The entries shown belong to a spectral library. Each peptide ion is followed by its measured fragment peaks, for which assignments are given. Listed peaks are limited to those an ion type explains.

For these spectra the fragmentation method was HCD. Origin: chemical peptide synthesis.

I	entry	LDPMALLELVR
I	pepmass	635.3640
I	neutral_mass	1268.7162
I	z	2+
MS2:
(175.1183) 20 <y1>
(201.1234) 16 <a2>
(300.1376) 29 <int. PMA>
(387.2698) 9 <y3>
(516.3144) 27 <y4>
(521.3077) 81 <y9^2>
(528.2498) 13 <b5>
(623.3215) 7 <b6-H2O>
(629.3974) 47 <y5>
(742.4797) 48 <y6>
(813.5168) 100 <y7>
(944.5562) 41 <y8>
(1041.6039) 36 <y9>
$$$$
Confidence in the match: 99%

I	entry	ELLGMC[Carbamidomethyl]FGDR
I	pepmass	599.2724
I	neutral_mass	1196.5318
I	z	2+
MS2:
(102.0547) 4 <a1>
(104.0526) 4 <imm M>
(120.0804) 4 <imm F>
(133.0427) 6 <imm C(cam)>
(143.1177) 2 <int. LG-CO>
(171.1123) 4 <int. LG>
(175.1185) 30 <y1>
(189.0681) 3 <int. GM>
(199.1794) 4 <int. LL-CO>
(215.1385) 89 <a2>
(225.1227) 11 <b2-H2O>
(227.1755) 3 <int. LL>
(243.1334) 31 <b2>
(273.1184) 2 <y2-NH3>
(280.1120) 6 <int. C[Carbamidomethyl]F-CO>
(290.1454) 3 <y2>
(308.1062) 2 <int. C[Carbamidomethyl]F>
(327.6375) 3 <y5^2>
(330.1403) 4 <y3-NH3>
(338.2068) 15 <b3-H2O>
(347.1667) 13 <y3>
(349.0984) 6 <int. GMC[Carbamidomethyl]>
(365.1293) 3 <int. C[Carbamidomethyl]FG>
(395.2286) 14 <b4-H2O>
(477.2082) 6 <y4-NH3>
(480.1528) 3 <int. C[Carbamidomethyl]FGD>
(494.2342) 22 <y4>
(637.2393) 7 <y5-NH3>
(654.2650) 46 <y5>
(785.3048) 22 <y6>
(825.2947) 3 <y7-NH3>
(842.3266) 100 <y7>
(955.4099) 45 <y8>
$$$$
Confidence in the match: 99%

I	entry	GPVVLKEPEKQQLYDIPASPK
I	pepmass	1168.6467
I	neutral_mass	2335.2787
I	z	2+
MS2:
(244.1651) 9 <y2>
(254.1488) 7 <b3>
(325.2228) 7 <a4>
(331.1974) 12 <y3>
(353.2176) 14 <b4>
(438.3081) 10 <a5>
(466.3019) 30 <b5>
(481.2751) 3 <y5-H2O>
(499.2872) 100 <y5>
(594.3987) 12 <b6>
(612.3712) 75 <y6>
(705.4302) 12 <b7-H2O>
(723.4398) 68 <b7>
(727.3974) 8 <y7>
(862.9652) 6 <b15^2>
(890.4634) 10 <y8>
(919.5086) 16 <b16^2>
(936.0010) 9 <y16^2>
(949.5325) 9 <b9>
(968.0328) 4 <b17^2>
(992.5400) 11 <y17^2>
(1003.5500) 7 <y9>
(1038.0743) 4 <b19-H2O^2>
(1038.5643) 9 <b19-NH3^2>
(1042.0830) 6 <y18^2>
(1042.5768) 13 <y18^2+i>
(1047.0658) 33 <b19^2>
(1077.6282) 5 <b10>
(1131.6119) 4 <y10>
(1159.6481) 32 <parent-H2O^2>
(1160.1456) 69 <parent-NH3^2>
(1205.6908) 4 <b11>
(1259.6624) 8 <y11>
(1333.7498) 6 <b12>
(1387.7615) 4 <y12>
(1446.8262) 4 <b13>
(1609.8892) 8 <b14>
(1613.8519) 51 <y14>
(1724.9250) 37 <b15>
(1742.9009) 23 <y15>
(1837.9999) 41 <b16>
(1870.9980) 8 <y16>
(1984.0778) 4 <y17>
$$$$
Confidence in the match: 99%

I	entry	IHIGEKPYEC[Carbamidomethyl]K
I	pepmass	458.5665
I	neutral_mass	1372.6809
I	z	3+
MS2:
(110.0711) 45 <imm H>
(129.1021) 78 <y1-H2O>
(130.0862) 7 <y1-NH3>
(133.0428) 4 <imm C(cam)>
(147.1125) 11 <y1>
(171.1124) 7 <int. IG>
(223.1547) 50 <a2>
(233.1276) 10 <int. PY-CO>
(251.1495) 100 <b2>
(261.1224) 7 <int. PY>
(289.1317) 6 <y2-H2O>
(290.0792) 4 <int. EC[Carbamidomethyl]>
(290.1174) 3 <y2-NH3>
(297.1557) 4 <int. GEK-H2O>
(300.1545) 5 <int. IGE>
(307.1425) 43 <y2>
(315.1642) 3 <int. GEK>
(348.6537) 35 <y5^2>
(364.2333) 15 <b3>
(390.1650) 10 <int. PYE>
(412.7007) 8 <y6^2>
(418.1739) 15 <y3-H2O>
(420.8719) 37 <y10^3>
(428.2479) 4 <int. IGEK>
(436.1843) 12 <y3>
(437.2143) 12 <int. HIGE>
(505.7329) 26 <y8^2>
(518.2582) 3 <int. EKPY>
(550.1951) 6 <int. PYEC[Carbamidomethyl]>
(550.2969) 5 <b5>
(562.2746) 29 <y9^2>
(599.2484) 28 <y4>
(630.8043) 7 <y10^2>
(631.3050) 8 <y10^2+i>
(678.2864) 5 <y5-H2O>
(696.3006) 77 <y5>
(824.3958) 8 <y6>
(1010.4583) 14 <y8>
$$$$
Confidence in the match: 99%